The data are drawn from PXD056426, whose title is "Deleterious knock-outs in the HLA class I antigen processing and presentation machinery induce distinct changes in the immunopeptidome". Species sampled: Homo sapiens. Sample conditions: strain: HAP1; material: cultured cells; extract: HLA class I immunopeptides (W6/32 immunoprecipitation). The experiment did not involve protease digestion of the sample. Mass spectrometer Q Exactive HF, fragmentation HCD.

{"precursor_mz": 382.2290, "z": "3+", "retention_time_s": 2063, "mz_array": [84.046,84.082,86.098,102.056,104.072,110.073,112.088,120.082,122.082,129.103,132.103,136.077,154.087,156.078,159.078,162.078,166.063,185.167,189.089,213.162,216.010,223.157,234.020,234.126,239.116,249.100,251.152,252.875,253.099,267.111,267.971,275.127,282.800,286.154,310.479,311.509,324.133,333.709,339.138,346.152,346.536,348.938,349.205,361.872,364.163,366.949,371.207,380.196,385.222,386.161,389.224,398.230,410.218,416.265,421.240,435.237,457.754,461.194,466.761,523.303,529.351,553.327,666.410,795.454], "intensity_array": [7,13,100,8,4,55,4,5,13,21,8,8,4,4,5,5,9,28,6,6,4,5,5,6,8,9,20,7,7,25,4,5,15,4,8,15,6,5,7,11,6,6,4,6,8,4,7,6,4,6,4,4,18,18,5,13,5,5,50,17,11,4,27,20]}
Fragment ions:
| m/z | ion |
|---|---|
| 84.046 | imm E-H2O |
| 86.098 | imm L/I |
| 102.056 | imm E |
| 110.073 | imm H |
| 112.088 | imm R-NH3 |
| 132.103 | y1 |
| 185.167 | a2 |
| 213.162 | b2 |
| 223.157 | int(LH-CO) |
| 239.116 | int(HE-CO) |
| 249.100 | int(HE-H2O) |
| 251.152 | int(LH) |
| 267.111 | int(HE) |
| 311.509 | y7^3 |
| 333.709 | y5^2 |
| 349.205 | y8^3 |
| 380.196 | int(LHE) |
| 389.224 | y6-H2O^2 |
| 398.230 | y6^2 |
| 416.265 | y3 |
| 457.754 | y7-H2O^2 |
| 466.761 | y7^2 |
| 523.303 | y8^2 |
| 529.351 | y4 |
| 666.410 | y5 |
| 795.454 | y6 |
Candidate: VLHEHIQRL (confidence 99%)
Modifications: none
Theoretical neutral mass: 1143.6513 Da
Precursor mass error: +12.1 ppm
Matched intensity: 63%
Backbone bonds with an ion: 7 of 8
Source protein: GTPase-activating protein and VPS9 domain-containing protein 1 (GAPVD1, Q14C86)
Observed mass: 1143.665 Da
Order not shown by the fragments: Q7-R8